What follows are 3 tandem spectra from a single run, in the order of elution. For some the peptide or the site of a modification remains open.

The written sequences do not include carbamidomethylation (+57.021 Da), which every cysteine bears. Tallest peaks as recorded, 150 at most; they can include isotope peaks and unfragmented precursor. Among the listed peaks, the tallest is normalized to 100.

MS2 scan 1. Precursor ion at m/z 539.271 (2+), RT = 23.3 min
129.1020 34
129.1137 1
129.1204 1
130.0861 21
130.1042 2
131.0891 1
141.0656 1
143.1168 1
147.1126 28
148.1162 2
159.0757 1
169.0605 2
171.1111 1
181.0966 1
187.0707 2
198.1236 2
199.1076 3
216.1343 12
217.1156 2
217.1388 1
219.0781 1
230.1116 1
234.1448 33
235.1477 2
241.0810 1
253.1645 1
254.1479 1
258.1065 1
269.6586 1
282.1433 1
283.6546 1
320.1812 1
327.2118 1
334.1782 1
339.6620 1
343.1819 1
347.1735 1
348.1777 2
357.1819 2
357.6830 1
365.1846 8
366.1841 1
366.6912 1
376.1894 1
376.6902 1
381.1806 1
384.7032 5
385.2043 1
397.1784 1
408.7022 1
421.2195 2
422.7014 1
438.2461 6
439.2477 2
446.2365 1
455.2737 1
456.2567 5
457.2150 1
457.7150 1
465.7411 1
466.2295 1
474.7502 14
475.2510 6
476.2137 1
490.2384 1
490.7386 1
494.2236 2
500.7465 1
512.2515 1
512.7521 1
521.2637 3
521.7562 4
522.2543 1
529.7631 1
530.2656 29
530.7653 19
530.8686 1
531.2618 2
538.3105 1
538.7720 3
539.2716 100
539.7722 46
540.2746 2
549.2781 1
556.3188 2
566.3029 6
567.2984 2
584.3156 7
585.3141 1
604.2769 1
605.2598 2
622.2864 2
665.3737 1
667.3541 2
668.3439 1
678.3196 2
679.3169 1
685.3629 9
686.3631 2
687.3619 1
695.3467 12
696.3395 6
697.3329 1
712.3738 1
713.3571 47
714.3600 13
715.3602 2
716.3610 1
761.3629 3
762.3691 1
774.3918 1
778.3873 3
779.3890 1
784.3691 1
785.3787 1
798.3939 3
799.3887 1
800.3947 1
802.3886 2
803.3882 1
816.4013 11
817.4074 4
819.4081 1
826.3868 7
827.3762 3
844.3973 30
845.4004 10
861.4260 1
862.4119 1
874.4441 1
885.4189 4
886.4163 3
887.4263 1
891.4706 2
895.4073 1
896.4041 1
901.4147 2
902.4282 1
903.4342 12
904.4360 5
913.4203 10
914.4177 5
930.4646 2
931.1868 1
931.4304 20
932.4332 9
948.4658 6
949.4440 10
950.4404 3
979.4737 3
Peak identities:
m/z 129.1020: y1-H2O
m/z 129.1137: imm(R)
m/z 130.0861: y1-NH3
m/z 131.0891: y1-NH3 13C
m/z 143.1168: int. GL-CO
m/z 147.1126: y1
m/z 148.1162: y1 13C
m/z 159.0757: a2
m/z 169.0605: b2-H2O
m/z 171.1111: int. GL
m/z 187.0707: b2
m/z 216.1343: y2-H2O
m/z 217.1156: y2-NH3
m/z 217.1388: y2-H2O 13C
m/z 219.0781: int. MS
m/z 230.1116: int. QE-CO
m/z 234.1448: y2
m/z 235.1477: y2 13C
m/z 258.1065: int. QE
m/z 282.1433: b3-H2O
m/z 283.6546: b5-H2O(2+)
m/z 327.2118: int. GLR
m/z 347.1735: y3-H2O
m/z 348.1777: b6-H2O(2+)
m/z 357.1819: b6(2+)
m/z 357.6830: b6(2+) 13C
m/z 365.1846: y3
m/z 381.1806: y6-NH3(2+)
m/z 422.7014: b7(2+)
m/z 438.2461: b4-H2O
m/z 439.2477: b4-H2O 13C
m/z 446.2365: y7(2+)
m/z 455.2737: int. GLRQ
m/z 456.2567: b4
m/z 457.2150: b8-H2O(2+)
m/z 457.7150: b8-H2O(2+) 13C
m/z 465.7411: y8-H2O(2+)
m/z 474.7502: y8(2+)
m/z 475.2510: y8(2+) 13C
m/z 476.2137: y4-H2O
m/z 494.2236: y4
m/z 530.2656: p-H2O(2+)
m/z 530.7653: p-H2O(2+) 13C
m/z 531.2618: p-H2O(2+) 13C2
m/z 539.2716: p(2+)
m/z 539.7722: p(2+) 13C
m/z 540.2746: p(2+) 13C2
m/z 556.3188: a5
m/z 566.3029: b5-H2O
m/z 584.3156: b5
m/z 585.3141: b5 13C
m/z 604.2769: y5-H2O
m/z 605.2598: y5-NH3
m/z 622.2864: y5
m/z 685.3629: a6
m/z 686.3631: a6 13C
m/z 687.3619: a6 13C2
m/z 695.3467: b6-H2O
m/z 713.3571: b6
m/z 714.3600: b6 13C
m/z 715.3602: b6 13C2
m/z 716.3610: b6 13C3
m/z 761.3629: y6-NH3
m/z 762.3691: y6-NH3 13C
m/z 778.3873: y6
m/z 779.3890: y6 13C
m/z 816.4013: a7
m/z 817.4074: a7 13C
m/z 826.3868: b7-H2O
m/z 827.3762: b7-NH3
m/z 844.3973: b7
m/z 845.4004: b7 13C
m/z 874.4441: y7-NH3
m/z 891.4706: y7
m/z 903.4342: a8
m/z 904.4360: a8 13C
m/z 913.4203: b8-H2O
m/z 914.4177: b8-H2O 13C
m/z 931.4304: b8
m/z 932.4332: b8 13C
Best candidate: EGLRQEMSK, almost certain
Calculated monoisotopic mass: 1076.5284 Da
Observed mass: 1076.527 Da
Peptide ends: one end was not made by the enzyme
Stretches of unproven order: none

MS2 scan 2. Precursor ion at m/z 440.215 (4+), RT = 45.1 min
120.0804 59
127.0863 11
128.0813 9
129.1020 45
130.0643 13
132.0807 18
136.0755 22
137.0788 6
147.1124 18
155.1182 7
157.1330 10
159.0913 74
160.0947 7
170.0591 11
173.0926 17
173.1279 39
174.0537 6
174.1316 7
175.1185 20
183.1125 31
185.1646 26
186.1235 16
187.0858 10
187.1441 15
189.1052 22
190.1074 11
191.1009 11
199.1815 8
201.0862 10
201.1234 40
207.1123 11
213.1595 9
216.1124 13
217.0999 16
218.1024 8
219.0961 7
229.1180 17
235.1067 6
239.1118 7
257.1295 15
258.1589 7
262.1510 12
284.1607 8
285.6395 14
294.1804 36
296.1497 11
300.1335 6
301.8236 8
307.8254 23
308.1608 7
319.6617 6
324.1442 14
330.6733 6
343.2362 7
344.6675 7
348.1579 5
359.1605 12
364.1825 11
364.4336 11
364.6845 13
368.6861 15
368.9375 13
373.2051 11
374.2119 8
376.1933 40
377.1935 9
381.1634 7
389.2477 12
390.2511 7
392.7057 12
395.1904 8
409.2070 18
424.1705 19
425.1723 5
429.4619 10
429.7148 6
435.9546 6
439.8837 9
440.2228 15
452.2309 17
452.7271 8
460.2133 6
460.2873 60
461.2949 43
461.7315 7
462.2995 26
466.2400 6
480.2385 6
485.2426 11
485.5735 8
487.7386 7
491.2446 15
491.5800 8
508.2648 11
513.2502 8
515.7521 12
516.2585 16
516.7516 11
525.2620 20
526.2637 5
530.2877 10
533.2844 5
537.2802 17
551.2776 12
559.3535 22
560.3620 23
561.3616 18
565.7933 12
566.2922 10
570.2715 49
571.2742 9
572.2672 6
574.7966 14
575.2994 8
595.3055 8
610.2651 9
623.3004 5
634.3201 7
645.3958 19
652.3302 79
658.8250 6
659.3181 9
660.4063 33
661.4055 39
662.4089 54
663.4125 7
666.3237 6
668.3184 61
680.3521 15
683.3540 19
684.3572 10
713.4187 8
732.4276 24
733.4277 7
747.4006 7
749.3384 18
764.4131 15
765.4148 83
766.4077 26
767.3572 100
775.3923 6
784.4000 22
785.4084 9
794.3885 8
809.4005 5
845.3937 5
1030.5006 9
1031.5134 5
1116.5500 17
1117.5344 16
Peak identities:
m/z 159.0913: imm(W)
m/z 160.0947: imm(W) 13C
m/z 175.1185: y1
m/z 257.1295: y4(2+)
m/z 262.1510: y2
m/z 285.6395: y5(2+)
m/z 307.8254: y8(3+)
m/z 308.1608: y8(3+) 13C
m/z 359.1605: b9(3+)
m/z 368.6861: y13(4+)
m/z 368.9375: y13(4+) 13C
m/z 376.1933: y3
m/z 377.1935: y3 13C
m/z 392.7057: y7(2+)
m/z 424.1705: b3
m/z 425.1723: b3 13C
m/z 435.9546: p-NH3(4+)
m/z 452.2309: y8-H2O(2+)
m/z 452.7271: y8-NH3(2+)
m/z 491.2446: y13(3+)
m/z 491.5800: y13(3+) 13C
m/z 513.2502: y4
m/z 516.2585: y10-H2O(2+)
m/z 525.2620: y10(2+)
m/z 565.7933: y11-H2O(2+)
m/z 566.2922: y11-H2O(2+) 13C
m/z 570.2715: y5
m/z 571.2742: y5 13C
m/z 574.7966: y11(2+)
m/z 575.2994: y11(2+) 13C
m/z 623.3004: b11(2+)
m/z 658.8250: y12-H2O(2+)
m/z 659.3181: y12-NH3(2+)
m/z 666.3237: y6-NH3
m/z 683.3540: y6
m/z 684.3572: y6 13C
m/z 784.4000: y7
m/z 785.4084: y7 13C
Best candidate: (+43.01)-GWHWVGAHTLGHNSR, more likely than not
Observed mass: 1756.831 Da

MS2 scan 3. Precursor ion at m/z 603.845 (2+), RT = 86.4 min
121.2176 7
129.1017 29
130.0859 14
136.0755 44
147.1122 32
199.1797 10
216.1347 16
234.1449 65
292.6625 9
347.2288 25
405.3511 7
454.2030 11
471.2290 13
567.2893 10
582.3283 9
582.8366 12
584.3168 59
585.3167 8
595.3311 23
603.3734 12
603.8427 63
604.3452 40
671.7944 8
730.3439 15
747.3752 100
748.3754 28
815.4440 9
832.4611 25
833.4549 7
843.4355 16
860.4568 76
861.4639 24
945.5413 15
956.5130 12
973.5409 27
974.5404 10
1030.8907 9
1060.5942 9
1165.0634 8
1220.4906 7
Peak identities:
m/z 129.1017: y1-H2O
m/z 130.0859: y1-NH3
m/z 136.0755: imm(Y)
m/z 147.1122: y1
m/z 216.1347: y2-H2O
m/z 234.1449: y2
m/z 292.6625: b5(2+)
m/z 347.2288: y3
m/z 454.2030: b4-NH3
m/z 471.2290: b4
m/z 567.2893: b5-NH3
m/z 584.3168: b5
m/z 585.3167: b5 13C
m/z 595.3311: p-NH3(2+)
m/z 603.8427: p(2+)
m/z 604.3452: p(2+) 13C
m/z 730.3439: b6-NH3
m/z 747.3752: b6
m/z 748.3754: b6 13C
m/z 832.4611: a7
m/z 843.4355: b7-NH3
m/z 860.4568: b7
m/z 861.4639: b7 13C
m/z 956.5130: b8-NH3
m/z 973.5409: b8
m/z 974.5404: b8 13C
m/z 1060.5942: b9
Best candidate: (+43.01)-RGDVIYILSK, more likely than not
Observed mass: 1205.675 Da

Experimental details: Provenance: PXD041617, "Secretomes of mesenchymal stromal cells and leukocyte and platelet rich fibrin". The sample analysed here came from Homo sapiens. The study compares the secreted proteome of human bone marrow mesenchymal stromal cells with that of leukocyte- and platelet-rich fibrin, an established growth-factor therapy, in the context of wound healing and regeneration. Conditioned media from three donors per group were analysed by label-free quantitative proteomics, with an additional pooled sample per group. Sample conditions: material: L-PRF conditioned medium; extract: conditioned medium, 3 kDa ultrafiltration. Enzyme: trypsin. The spectra come from LTQ Orbitrap Elite, and fragmentation was by HCD.